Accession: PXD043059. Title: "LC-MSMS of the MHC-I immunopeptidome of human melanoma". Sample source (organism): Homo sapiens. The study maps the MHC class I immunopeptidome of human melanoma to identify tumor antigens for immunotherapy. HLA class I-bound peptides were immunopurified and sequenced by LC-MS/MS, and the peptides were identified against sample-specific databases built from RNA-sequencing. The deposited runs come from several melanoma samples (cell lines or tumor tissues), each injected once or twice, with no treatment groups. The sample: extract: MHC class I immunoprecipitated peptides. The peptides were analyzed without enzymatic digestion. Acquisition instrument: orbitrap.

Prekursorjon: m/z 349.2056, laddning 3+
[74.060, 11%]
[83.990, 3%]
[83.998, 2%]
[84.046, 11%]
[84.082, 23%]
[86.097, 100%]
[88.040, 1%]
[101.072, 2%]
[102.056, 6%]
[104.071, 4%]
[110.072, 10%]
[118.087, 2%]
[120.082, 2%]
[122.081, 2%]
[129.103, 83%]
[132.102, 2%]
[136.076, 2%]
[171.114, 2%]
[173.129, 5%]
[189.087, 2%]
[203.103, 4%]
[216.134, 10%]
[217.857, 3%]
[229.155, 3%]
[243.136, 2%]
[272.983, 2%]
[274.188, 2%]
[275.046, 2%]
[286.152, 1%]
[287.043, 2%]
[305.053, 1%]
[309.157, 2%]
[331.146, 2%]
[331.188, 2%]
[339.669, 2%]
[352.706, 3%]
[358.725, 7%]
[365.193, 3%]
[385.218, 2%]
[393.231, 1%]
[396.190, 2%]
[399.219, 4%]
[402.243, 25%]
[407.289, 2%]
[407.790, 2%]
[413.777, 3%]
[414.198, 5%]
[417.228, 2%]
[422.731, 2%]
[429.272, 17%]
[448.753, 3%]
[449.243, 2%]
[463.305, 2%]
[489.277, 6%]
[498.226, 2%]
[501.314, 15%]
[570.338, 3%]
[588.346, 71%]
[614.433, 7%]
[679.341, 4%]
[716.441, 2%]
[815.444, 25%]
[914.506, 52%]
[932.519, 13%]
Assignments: 118.087 (y1 +V), 274.188 (y2 +R), 402.243 (y3 +Q), 501.314 (y4 +V), 588.346 (y5 +S), 716.441 (y6 +K), 358.725 (y6^2), 932.519 (y8 +ES), 243.136 (b2 +LE), 385.218 (y3-17), 570.338 (y5-18), 393.231 (y7-18^2), 914.506 (y8-18), 216.134 (internal-SK), 84.046 (imm. E-18), 84.082 (imm. K-17), 86.097 (imm. L/I), 101.072 (imm. Q), 102.056 (imm. E)
Candidates:
1) LESKSVQRV | firm
Molecular formula: C44H80N14O15
Precursor error: +2.1 ppm
Share of listed intensity explained: 58%
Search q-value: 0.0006
Source protein: Proliferation marker protein Ki-67 (MKI67, P46013)
Residues: 3214-3222
Taxon: Homo sapiens
Neutral mass: 1044.595 Da